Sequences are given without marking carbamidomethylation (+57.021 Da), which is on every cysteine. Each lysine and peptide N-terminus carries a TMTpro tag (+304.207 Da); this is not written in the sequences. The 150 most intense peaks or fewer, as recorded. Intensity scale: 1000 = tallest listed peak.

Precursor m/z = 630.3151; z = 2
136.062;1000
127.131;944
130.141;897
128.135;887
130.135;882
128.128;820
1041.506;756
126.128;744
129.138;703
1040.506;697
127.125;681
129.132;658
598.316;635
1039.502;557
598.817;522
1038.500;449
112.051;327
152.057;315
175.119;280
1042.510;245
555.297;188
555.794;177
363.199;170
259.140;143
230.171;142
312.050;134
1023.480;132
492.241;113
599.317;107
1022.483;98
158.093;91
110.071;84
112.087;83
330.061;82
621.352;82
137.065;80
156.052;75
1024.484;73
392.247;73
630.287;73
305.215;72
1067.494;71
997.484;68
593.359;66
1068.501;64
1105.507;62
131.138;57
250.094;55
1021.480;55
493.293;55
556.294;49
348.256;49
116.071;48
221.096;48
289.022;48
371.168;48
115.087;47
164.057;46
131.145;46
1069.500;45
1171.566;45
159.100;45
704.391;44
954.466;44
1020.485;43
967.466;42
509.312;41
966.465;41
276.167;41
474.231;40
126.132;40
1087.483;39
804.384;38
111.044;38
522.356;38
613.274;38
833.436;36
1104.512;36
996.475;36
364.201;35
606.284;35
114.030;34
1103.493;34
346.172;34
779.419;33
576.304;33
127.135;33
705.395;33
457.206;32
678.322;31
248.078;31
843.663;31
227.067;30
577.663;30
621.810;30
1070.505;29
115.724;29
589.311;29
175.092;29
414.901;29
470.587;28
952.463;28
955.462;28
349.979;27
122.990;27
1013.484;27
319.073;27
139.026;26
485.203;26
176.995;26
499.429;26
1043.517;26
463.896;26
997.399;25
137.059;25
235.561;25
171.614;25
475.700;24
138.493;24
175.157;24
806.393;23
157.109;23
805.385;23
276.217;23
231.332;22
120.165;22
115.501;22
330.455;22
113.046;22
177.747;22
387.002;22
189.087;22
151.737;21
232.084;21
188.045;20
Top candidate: STQM(+15.99)ESTR
How sure: 90%
Other possibilities: none close
Formula: C43[13C]7H87N13[15N]2O20S | Precursor mass error: +0.7 ppm | Explained intensity: 56% | Protein match: LIM domain only protein 7 (LMO7, Q8WWI1) | Protein positions: 884-891 | Neutral mass: 1258.616 Da
Peak assignments: immonium R-NH3 112.087; reporter 126.128; reporter 126.132; reporter 127.125; reporter 127.131; reporter 127.135; reporter 128.128; reporter 128.135; reporter 129.132; reporter 129.138; reporter 130.135; reporter 130.141; reporter 131.138; reporter 131.145; y1-H2O 157.109; y1-NH3 158.093; y1 175.119; y2-NH3 259.140; y2 276.167; tag ion 305.215; y3-NH3 346.172; y3 363.199; y3 iso1 364.201; b1 392.247; y4-H2O 474.231; y4 492.241; b2 493.293; a3 593.359; precursor-CH4SO++ 598.316; precursor-CH4SO++ iso1 598.817; precursor-CH4SO++ iso2 599.317; b3 621.352; b4-CH4SO 704.391; b4-CH4SO iso1 705.395; y7-CH4SO 804.384; y7-CH4SO iso1 805.385; y7-CH4SO iso2 806.393; b5-CH4SO 833.436; b7-H2O 1067.494; b7-H2O iso1 1068.501; b7-H2O iso2 1069.500; b7-H2O iso3 1070.505

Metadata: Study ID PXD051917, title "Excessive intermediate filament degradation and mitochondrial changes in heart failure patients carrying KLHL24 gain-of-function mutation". Organism of origin: Homo sapiens. The protease here was trypsin. Recorded with HCD fragmentation (instrument: Orbitrap Exploris 480).